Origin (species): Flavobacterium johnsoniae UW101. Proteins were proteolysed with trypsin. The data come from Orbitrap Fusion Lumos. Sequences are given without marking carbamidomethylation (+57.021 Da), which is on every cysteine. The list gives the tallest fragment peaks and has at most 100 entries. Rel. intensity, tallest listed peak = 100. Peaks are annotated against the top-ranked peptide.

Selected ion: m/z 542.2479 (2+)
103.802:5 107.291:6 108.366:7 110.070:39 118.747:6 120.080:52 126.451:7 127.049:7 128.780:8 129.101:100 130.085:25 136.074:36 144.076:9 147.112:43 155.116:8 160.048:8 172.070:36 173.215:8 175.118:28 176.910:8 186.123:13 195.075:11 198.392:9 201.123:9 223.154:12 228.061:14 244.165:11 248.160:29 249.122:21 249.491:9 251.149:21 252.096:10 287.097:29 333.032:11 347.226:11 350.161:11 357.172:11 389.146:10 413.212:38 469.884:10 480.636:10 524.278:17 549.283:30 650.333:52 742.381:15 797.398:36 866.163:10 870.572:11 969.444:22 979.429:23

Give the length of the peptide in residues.
Length: 10 residues.

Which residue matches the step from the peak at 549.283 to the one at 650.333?
gap=101.050; residue=threonine (T); residue mass=101.048

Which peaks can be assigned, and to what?
  129.101 y1-H2O
  120.080 F immonium
  650.333 y6
  147.112 y1
  172.070 b2
  797.398 y7
  549.283 y5
  287.097 b3
  248.160 y2
  130.085 y1-NH3
  969.444 y9
  347.226 y3
  144.076 a2

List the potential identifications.
NGDFTSDVTK
Probability correct: 0.99